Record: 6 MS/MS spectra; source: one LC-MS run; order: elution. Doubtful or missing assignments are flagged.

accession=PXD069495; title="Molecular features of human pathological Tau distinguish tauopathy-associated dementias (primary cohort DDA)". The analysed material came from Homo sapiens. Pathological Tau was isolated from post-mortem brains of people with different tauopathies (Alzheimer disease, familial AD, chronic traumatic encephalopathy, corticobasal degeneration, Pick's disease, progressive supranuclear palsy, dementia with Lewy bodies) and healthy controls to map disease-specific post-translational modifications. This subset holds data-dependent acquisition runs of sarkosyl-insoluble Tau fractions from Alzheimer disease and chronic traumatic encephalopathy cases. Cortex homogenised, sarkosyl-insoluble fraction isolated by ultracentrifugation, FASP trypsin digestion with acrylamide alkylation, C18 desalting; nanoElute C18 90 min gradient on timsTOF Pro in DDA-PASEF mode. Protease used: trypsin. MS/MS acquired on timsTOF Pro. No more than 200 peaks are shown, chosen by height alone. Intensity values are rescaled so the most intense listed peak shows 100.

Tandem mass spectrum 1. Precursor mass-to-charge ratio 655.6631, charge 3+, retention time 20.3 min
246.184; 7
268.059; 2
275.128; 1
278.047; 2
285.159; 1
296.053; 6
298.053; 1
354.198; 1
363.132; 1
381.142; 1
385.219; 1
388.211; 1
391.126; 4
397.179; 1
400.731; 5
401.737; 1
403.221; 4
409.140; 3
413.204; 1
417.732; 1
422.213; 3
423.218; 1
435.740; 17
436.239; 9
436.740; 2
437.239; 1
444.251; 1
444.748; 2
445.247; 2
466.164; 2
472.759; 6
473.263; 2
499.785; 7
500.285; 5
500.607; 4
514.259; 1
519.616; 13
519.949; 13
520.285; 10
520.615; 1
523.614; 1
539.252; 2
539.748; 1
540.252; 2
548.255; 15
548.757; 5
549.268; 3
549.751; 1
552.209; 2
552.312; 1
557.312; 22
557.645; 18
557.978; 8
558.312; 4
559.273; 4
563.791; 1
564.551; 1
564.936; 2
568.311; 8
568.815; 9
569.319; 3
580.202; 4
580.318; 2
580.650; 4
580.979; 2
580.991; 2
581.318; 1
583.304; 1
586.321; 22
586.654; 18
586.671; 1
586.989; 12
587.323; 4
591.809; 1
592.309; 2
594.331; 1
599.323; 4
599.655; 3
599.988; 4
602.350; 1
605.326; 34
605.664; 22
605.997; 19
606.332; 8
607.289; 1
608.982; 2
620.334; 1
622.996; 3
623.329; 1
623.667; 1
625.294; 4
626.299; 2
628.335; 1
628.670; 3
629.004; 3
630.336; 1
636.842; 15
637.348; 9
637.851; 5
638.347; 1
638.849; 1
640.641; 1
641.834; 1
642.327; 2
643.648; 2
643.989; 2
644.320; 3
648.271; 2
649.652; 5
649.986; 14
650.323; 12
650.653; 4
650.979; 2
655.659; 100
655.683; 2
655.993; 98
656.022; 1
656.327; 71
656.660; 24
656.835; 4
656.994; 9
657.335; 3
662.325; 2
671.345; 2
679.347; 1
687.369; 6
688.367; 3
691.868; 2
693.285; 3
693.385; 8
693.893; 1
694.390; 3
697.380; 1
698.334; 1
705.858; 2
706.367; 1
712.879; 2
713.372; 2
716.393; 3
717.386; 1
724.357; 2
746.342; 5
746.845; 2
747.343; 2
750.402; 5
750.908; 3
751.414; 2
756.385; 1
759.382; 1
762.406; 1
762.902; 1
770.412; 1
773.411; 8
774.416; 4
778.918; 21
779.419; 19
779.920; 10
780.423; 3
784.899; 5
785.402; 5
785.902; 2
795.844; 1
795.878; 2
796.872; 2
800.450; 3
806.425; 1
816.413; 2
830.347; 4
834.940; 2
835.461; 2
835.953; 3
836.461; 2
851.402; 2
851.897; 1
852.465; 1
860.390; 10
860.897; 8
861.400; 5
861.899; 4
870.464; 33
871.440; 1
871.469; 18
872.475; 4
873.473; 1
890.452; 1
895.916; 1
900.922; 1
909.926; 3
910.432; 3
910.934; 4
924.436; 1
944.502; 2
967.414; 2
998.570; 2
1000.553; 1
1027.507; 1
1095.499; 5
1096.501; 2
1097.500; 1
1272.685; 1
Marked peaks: 246.184 (y2); 268.059 (a3); 278.047 (b3-H2O); 296.053 (b3); 381.142 (a4); 388.211 (int IHH); 391.126 (b4-H2O); 403.221 (int HHK); 409.140 (b4); 422.213 (int GNIH); 423.218 (int GNIH isotope); 435.740 (y9++); 436.239 (y9++ isotope); 436.740 (y9++ 2nd isotope); 437.239 (y9++ 3rd isotope); 466.164 (b5); 499.785 (y10++); 500.285 (y10++ isotope); 539.252 (b10-H2O++); 548.255 (b10++); 548.757 (b10++ isotope); 552.209 (a6); 557.312 (y16+++); 557.645 (y16+++ isotope); 557.978 (y16+++ 2nd isotope); 558.312 (y16+++ 3rd isotope); 568.311 (y11++); 568.815 (y11++ isotope); 569.319 (y11++ 2nd isotope); 580.202 (b6); 586.321 (y17+++); 586.654 (y17+++ isotope); 586.989 (y17+++ 2nd isotope); 587.323 (y17+++ 3rd isotope); 602.350 (y5); 605.326 (y18+++); 605.664 (y18+++ isotope); 605.997 (y18+++ 2nd isotope); 606.332 (y18+++ 3rd isotope); 625.294 (b12++); 628.335 (y12-NH3++); 636.842 (y12++); 637.348 (y12++ isotope); 637.851 (y12++ 2nd isotope); 638.347 (y12++ 3rd isotope); 649.652 (precursor-H2O+++); 649.986 (precursor-NH3+++); 650.323 (precursor-NH3+++ isotope); 650.653 (precursor-NH3+++ 2nd isotope); 655.659 (precursor+++); 655.993 (precursor+++ isotope); 656.327 (precursor+++ 2nd isotope); 656.660 (precursor+++ 3rd isotope); 693.285 (b7); 693.385 (y13++); 693.893 (y13++ isotope); 716.393 (y7); 746.342 (b15++); 746.845 (b15++ isotope); 747.343 (b15++ 2nd isotope); 750.402 (y14++); 750.908 (y14++ isotope); 751.414 (y14++ 2nd isotope); 756.385 (y8-NH3); 770.412 (y15-NH3++); 773.411 (y8); 774.416 (y8 isotope); 778.918 (y15++); 779.419 (y15++ isotope); 779.920 (y15++ 2nd isotope); 780.423 (y15++ 3rd isotope); 795.878 (b16++); 830.347 (b8); 835.461 (y16++); 851.402 (b17-H2O++); 851.897 (b17-H2O++ isotope); 852.465 (y9-H2O); 860.390 (b17++); 860.897 (b17++ isotope); 861.400 (b17++ 2nd isotope); 861.899 (b17++ 3rd isotope); 870.464 (y9); 871.469 (y9 isotope); 872.475 (y9 2nd isotope); 873.473 (y9 3rd isotope); 900.922 (b18-H2O++); 909.926 (b18++); 910.432 (b18++ isotope); 910.934 (b18++ 2nd isotope); 967.414 (b9); 998.570 (y10); 1095.499 (b10); 1096.501 (b10 isotope); 1097.500 (b10 2nd isotope); 1272.685 (y12)
Call: C(+47.98)GSLGNIHHKPGGGQVEVK
Certainty: 85%

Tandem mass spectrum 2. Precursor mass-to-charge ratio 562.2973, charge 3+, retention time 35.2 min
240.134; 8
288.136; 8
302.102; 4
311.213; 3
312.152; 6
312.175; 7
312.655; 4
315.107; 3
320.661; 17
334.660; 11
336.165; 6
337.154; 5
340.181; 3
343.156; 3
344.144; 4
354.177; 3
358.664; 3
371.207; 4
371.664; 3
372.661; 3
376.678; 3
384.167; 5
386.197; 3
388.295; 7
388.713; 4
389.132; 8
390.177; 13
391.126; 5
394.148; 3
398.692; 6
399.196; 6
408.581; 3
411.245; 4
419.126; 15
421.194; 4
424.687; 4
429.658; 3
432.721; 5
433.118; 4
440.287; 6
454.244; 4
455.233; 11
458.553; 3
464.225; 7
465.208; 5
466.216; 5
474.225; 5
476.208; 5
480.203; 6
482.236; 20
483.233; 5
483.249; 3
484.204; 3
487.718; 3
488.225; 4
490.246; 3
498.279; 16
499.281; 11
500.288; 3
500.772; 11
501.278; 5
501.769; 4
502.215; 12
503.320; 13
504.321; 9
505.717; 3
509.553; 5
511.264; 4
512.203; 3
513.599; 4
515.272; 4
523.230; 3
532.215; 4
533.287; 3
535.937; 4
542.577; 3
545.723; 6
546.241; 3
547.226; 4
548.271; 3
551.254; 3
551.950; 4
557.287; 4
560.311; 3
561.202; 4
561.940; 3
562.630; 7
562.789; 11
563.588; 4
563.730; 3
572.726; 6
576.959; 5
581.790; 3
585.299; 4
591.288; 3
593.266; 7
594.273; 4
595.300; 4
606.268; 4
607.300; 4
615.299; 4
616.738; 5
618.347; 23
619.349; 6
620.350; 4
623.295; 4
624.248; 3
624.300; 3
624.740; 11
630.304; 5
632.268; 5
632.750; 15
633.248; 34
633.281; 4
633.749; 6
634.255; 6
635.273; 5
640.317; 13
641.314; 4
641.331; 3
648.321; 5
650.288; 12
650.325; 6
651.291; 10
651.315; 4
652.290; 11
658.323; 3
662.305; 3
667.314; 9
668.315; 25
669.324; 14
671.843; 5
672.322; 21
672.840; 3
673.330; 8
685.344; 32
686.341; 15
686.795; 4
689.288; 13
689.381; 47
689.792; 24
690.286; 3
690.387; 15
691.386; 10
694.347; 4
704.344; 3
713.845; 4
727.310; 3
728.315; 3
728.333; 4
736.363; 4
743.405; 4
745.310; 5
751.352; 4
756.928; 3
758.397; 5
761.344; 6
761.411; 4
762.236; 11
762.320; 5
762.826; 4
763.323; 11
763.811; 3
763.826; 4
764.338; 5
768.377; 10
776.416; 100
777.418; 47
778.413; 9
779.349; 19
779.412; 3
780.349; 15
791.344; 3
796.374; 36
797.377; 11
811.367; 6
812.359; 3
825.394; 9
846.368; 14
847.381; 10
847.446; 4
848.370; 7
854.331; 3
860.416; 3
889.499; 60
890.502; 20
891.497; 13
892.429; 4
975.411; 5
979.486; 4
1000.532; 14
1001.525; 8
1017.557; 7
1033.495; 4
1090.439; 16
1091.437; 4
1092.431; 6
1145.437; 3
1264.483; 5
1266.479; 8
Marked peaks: 240.134 (b2); 334.660 (b5++); 336.165 (b3-H2O); 337.154 (b3-NH3); 344.144 (int DDL); 354.177 (b3); 371.207 (int KNQ); 388.295 (y3); 388.713 (y7++); 389.132 (int SADD); 390.177 (b6-NH3++); 398.692 (b6++); 399.196 (b6++ isotope); 454.244 (a4); 455.233 (b7++); 464.225 (b4-H2O); 465.208 (b4-NH3); 482.236 (b4); 500.772 (y9-NH3++); 501.278 (y9-NH3++ isotope); 503.320 (y4); 504.321 (y4 isotope); 557.287 (int KNQW); 618.347 (y5); 619.349 (y5 isotope); 620.350 (y5 2nd isotope); 640.317 (a5); 641.314 (a5 isotope); 668.315 (b5); 669.324 (b5 isotope); 689.381 (y6); 690.387 (y6 isotope); 691.386 (y6 2nd isotope); 768.377 (a6); 776.416 (y7); 777.418 (y7 isotope); 779.349 (b6-NH3); 780.349 (b6-NH3 isotope); 796.374 (b6); 797.377 (b6 isotope); 889.499 (y8); 890.502 (y8 isotope); 891.497 (y8 2nd isotope); 892.429 (b7-NH3); 1000.532 (y9-NH3); 1017.557 (y9)
Call: (-18.01)-EKNQWQLSADDLKK
Certainty: 70%

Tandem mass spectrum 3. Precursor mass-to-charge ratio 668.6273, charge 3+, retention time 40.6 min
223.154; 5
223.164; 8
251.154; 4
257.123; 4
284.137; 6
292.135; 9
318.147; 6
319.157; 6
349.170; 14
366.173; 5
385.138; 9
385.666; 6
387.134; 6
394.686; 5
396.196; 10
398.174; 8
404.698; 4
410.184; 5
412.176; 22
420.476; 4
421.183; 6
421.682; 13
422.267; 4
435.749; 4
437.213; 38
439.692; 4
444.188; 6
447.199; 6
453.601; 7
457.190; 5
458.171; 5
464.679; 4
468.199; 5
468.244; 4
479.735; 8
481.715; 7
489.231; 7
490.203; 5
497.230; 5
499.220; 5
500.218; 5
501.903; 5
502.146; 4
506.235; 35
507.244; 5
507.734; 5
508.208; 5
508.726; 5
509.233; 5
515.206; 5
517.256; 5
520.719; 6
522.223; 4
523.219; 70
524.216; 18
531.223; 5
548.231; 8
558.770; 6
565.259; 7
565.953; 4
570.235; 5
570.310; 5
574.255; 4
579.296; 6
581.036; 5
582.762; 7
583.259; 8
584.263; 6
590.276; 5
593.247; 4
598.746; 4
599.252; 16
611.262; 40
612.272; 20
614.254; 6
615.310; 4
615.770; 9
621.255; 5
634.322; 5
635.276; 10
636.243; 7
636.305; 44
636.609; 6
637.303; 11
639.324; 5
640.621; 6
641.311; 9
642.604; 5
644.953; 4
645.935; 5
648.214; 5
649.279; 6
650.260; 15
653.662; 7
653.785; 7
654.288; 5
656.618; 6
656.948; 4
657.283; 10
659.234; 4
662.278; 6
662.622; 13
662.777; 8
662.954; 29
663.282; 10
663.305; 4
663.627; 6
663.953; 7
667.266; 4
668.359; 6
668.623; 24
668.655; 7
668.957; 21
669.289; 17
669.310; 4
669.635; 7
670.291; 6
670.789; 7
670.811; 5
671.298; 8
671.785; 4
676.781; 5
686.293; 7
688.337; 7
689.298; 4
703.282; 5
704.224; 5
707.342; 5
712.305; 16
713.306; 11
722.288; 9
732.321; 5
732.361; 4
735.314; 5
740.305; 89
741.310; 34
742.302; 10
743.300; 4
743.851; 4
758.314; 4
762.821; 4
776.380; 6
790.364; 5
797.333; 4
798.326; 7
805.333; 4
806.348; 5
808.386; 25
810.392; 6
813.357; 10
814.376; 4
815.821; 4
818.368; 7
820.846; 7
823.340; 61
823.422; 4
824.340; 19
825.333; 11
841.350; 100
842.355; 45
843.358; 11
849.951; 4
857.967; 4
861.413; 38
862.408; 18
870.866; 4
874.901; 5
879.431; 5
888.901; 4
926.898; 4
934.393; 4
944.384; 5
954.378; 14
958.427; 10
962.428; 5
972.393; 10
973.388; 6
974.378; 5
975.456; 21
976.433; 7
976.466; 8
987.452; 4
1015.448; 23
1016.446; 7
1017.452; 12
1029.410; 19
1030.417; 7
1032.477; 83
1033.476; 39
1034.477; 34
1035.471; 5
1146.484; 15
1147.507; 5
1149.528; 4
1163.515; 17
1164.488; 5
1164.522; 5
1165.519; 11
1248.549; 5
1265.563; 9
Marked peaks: none
Call: not identified

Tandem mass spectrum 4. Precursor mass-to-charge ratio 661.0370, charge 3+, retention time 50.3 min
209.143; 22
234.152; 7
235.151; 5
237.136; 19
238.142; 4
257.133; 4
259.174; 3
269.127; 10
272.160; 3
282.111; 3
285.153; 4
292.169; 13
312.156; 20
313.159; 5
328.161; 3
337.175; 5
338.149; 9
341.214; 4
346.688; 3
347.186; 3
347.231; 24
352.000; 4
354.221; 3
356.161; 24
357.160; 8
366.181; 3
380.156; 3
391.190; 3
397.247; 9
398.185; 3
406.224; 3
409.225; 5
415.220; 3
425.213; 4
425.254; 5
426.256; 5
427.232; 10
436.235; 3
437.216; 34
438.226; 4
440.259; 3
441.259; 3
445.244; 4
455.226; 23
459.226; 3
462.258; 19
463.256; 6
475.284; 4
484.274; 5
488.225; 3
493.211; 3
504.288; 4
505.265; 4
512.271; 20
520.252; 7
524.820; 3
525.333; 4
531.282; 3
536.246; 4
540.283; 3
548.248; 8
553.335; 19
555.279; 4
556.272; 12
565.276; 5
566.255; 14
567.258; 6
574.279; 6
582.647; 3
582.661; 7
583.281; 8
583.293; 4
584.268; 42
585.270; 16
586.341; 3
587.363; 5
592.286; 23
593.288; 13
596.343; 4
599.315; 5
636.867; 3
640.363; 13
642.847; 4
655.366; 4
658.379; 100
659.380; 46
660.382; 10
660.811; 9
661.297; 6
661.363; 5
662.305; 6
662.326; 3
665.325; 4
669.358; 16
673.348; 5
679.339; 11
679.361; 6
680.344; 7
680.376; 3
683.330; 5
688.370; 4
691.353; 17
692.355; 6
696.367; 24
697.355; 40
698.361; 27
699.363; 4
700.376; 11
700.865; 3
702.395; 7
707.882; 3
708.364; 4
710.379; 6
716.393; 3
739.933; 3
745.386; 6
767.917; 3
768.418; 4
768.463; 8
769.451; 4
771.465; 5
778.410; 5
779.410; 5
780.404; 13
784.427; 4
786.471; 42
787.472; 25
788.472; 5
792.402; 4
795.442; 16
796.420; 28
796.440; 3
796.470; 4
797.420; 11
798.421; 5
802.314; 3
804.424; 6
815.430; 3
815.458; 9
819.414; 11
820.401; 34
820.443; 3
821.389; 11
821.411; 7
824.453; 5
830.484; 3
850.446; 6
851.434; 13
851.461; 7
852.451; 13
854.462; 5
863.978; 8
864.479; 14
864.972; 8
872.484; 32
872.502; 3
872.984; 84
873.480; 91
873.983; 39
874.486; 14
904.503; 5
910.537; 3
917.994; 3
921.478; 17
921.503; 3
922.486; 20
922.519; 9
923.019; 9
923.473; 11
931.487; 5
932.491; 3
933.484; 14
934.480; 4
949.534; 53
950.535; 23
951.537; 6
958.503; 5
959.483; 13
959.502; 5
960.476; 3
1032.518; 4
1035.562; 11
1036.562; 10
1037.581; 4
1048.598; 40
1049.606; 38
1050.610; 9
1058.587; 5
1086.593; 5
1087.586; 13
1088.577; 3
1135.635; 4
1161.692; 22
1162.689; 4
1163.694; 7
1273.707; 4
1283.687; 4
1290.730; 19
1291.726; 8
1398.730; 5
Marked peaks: 209.143 (a2); 237.136 (b2); 238.142 (b2 isotope); 269.127 (int PGGG); 272.160 (y5-H2O++); 292.169 (int YK); 312.156 (int PVD); 313.159 (int PVD isotope); 337.175 (b8-H2O++); 347.231 (y3); 415.220 (int VDLS); 455.226 (int PGGGSV); 462.258 (y4); 505.265 (int Q(+0.98)IVY); 512.271 (int PVDLS); 574.279 (b7-H2O); 592.286 (b7); 593.288 (b7 isotope); 636.867 (y11-H2O++); 640.363 (y6-H2O); 655.366 (precursor-NH3+++); 658.379 (y6); 659.380 (y6 isotope); 660.382 (y6 2nd isotope); 673.348 (b8-H2O); 691.353 (b8); 692.355 (b8 isotope); 768.463 (y7-H2O); 769.451 (y7-NH3); 786.471 (y7); 787.472 (y7 isotope); 788.472 (y7 2nd isotope); 792.402 (a9); 815.458 (y16-H2O++); 820.401 (b9); 821.411 (b9 isotope); 824.453 (y16++); 863.978 (y17-H2O++); 864.479 (y17-NH3++); 872.984 (y17++); 873.480 (y17++ isotope); 873.983 (y17++ 2nd isotope); 874.486 (y17++ 3rd isotope); 917.994 (b18++); 922.519 (y18++); 923.019 (y18++ isotope); 933.484 (b10); 934.480 (b10 isotope); 949.534 (y8); 950.535 (y8 isotope); 951.537 (y8 2nd isotope); 1048.598 (y9); 1049.606 (y9 isotope); 1050.610 (y9 2nd isotope); 1161.692 (y10); 1162.689 (y10 isotope); 1273.707 (y11-NH3); 1290.730 (y11); 1291.726 (y11 isotope)
Call: HVPGGGSVQ(+0.98)IVYKPVDLSK
Certainty: 99%

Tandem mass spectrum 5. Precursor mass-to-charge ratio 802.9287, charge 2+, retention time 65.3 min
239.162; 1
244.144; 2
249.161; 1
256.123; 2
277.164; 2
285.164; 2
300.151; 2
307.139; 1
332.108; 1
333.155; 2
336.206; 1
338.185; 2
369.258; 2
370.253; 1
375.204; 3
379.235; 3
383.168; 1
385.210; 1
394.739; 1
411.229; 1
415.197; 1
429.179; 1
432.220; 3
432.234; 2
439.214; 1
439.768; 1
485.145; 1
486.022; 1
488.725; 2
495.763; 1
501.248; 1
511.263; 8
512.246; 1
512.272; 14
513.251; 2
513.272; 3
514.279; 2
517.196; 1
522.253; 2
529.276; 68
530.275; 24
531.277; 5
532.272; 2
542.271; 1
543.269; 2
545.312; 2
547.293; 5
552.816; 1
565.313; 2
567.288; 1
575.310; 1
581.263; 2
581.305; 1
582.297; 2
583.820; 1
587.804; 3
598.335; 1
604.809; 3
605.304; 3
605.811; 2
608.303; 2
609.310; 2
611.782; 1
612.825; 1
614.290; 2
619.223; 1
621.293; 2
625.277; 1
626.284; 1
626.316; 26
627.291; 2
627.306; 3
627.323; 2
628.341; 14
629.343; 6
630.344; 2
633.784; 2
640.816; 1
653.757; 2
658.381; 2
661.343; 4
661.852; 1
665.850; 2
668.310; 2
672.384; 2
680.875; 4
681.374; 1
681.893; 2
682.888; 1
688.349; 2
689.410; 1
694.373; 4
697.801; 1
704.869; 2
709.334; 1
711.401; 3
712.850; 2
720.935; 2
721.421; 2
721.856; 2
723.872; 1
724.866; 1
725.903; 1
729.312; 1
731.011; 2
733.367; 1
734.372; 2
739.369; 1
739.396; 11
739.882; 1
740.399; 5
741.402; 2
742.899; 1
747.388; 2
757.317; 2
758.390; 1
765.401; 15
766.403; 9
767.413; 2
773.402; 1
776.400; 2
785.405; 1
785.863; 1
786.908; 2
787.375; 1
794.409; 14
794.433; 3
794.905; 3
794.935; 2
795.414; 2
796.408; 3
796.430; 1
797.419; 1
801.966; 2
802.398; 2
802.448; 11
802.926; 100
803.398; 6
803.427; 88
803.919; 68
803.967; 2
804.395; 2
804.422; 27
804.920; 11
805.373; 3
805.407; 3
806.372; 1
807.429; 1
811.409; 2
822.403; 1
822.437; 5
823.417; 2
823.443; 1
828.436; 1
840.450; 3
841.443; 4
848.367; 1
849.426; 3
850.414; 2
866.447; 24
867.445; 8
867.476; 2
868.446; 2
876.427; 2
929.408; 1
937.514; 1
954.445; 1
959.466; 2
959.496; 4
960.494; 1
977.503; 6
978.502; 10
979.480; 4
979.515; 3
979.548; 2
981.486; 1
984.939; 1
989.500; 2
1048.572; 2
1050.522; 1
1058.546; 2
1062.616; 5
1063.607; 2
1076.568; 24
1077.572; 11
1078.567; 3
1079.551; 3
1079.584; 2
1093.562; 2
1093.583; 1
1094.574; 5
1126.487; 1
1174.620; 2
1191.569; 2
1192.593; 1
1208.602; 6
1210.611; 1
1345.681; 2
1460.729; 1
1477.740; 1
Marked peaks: 338.185 (int THV); 375.204 (y4); 379.235 (b4-H2O); 383.168 (int PGGGN); 415.197 (y5-NH3); 432.220 (y5); 512.246 (y6-NH3); 512.272 (b5); 513.272 (b5 isotope); 529.276 (y6); 530.275 (y6 isotope); 531.277 (y6 2nd isotope); 547.293 (y11++); 604.809 (y12++); 608.303 (b6-H2O); 626.316 (b6); 627.323 (b6 isotope); 628.341 (y7); 629.343 (y7 isotope); 630.344 (y7 2nd isotope); 661.343 (y13++); 704.869 (y14++); 711.401 (a7); 724.866 (y15-NH3++); 733.367 (y15++); 739.396 (b7); 740.399 (b7 isotope); 741.402 (b7 2nd isotope); 765.401 (y8); 766.403 (y8 isotope); 767.413 (y8 2nd isotope); 794.409 (precursor-NH3++); 794.905 (precursor-NH3++ isotope); 795.414 (precursor-NH3++ 2nd isotope); 802.926 (precursor++); 803.427 (precursor++ isotope); 822.437 (b8-H2O); 823.417 (b8-NH3); 823.443 (b8-H2O isotope); 840.450 (b8); 849.426 (y9-NH3); 866.447 (y9); 867.445 (y9 isotope); 868.446 (y9 2nd isotope); 959.496 (b9-H2O); 960.494 (b9-H2O isotope); 977.503 (b9); 979.548 (y10); 1058.546 (b10-H2O); 1076.568 (b10); 1077.572 (b10 isotope); 1078.567 (b10 2nd isotope); 1093.562 (y11); 1191.569 (y12-NH3); 1208.602 (y12)
Call: (+26.02)-IGSLDNITHVPGGGNK
Certainty: 90%

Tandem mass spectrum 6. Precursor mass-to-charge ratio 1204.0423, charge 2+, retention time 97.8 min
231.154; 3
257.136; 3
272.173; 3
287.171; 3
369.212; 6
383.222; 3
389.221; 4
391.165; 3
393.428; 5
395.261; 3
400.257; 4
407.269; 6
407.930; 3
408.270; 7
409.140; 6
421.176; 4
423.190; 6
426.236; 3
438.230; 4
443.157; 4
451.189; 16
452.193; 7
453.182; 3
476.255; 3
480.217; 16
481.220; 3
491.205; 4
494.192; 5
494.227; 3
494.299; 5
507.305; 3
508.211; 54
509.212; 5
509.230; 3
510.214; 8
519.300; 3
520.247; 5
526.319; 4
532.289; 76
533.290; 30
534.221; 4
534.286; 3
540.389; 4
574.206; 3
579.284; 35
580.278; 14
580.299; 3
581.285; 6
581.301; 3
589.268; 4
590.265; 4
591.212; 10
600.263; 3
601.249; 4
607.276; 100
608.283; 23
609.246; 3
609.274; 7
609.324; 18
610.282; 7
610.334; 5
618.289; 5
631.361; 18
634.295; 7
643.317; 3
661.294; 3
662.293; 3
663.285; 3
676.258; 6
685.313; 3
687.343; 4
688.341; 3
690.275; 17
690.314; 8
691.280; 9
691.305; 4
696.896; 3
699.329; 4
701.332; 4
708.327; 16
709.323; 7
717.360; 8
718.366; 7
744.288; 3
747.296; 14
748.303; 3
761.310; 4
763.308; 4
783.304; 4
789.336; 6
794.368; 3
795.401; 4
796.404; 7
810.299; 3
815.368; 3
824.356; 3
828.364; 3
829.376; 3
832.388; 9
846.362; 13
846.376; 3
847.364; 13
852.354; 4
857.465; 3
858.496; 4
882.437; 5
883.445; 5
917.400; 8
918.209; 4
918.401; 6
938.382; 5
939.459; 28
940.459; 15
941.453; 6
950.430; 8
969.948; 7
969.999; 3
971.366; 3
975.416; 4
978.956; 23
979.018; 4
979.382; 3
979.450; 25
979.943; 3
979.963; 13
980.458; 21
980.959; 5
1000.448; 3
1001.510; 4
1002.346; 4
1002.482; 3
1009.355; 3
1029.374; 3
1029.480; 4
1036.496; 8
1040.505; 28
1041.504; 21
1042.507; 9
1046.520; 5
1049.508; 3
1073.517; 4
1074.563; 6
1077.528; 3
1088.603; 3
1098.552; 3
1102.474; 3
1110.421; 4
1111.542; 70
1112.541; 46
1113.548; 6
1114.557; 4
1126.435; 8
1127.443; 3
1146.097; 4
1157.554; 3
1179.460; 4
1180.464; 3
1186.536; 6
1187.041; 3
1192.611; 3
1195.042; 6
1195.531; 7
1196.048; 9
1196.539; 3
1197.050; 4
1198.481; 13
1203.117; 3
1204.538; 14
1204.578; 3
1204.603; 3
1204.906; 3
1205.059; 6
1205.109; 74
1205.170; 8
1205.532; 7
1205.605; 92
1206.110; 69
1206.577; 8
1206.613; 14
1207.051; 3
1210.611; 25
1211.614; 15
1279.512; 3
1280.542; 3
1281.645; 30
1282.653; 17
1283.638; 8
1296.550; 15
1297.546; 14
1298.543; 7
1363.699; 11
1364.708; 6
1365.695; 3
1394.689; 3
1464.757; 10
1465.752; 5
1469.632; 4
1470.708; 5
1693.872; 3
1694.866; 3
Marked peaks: 407.269 (y3); 409.140 (int SC(+47.98)LG); 421.176 (int C(+47.98)LGV); 423.190 (a4); 451.189 (b4); 452.193 (b4 isotope); 494.299 (y4); 508.211 (b5); 509.212 (b5 isotope); 579.284 (a6); 589.268 (b6-H2O); 607.276 (b6); 608.283 (b6 isotope); 609.324 (y5); 690.314 (b7-H2O); 708.327 (b7); 795.401 (y6); 882.437 (y7); 883.445 (y7 isotope); 938.382 (b9); 939.459 (y8); 940.459 (y8 isotope); 950.430 (y18++); 969.948 (y19-H2O++); 978.956 (y19++); 979.450 (y19++ isotope); 979.943 (y19++ 2nd isotope); 1040.505 (y9); 1041.504 (y9 isotope); 1042.507 (y9 2nd isotope); 1102.474 (y21-NH3++); 1111.542 (y10); 1112.541 (y10 isotope); 1113.548 (y10 2nd isotope); 1114.557 (y10 3rd isotope); 1126.435 (b11); 1127.443 (b11 isotope); 1179.460 (b12-H2O); 1180.464 (b12-H2O isotope); 1192.611 (y11-H2O); 1195.042 (precursor-H2O++); 1210.611 (y11); 1211.614 (y11 isotope); 1281.645 (y12); 1282.653 (y12 isotope); 1296.550 (b13); 1297.546 (b13 isotope); 1298.543 (b13 2nd isotope); 1394.689 (y13-H2O)
Call: VSC(+47.98)LGVTDDGMAVATGSWDSFLK
Certainty: 85%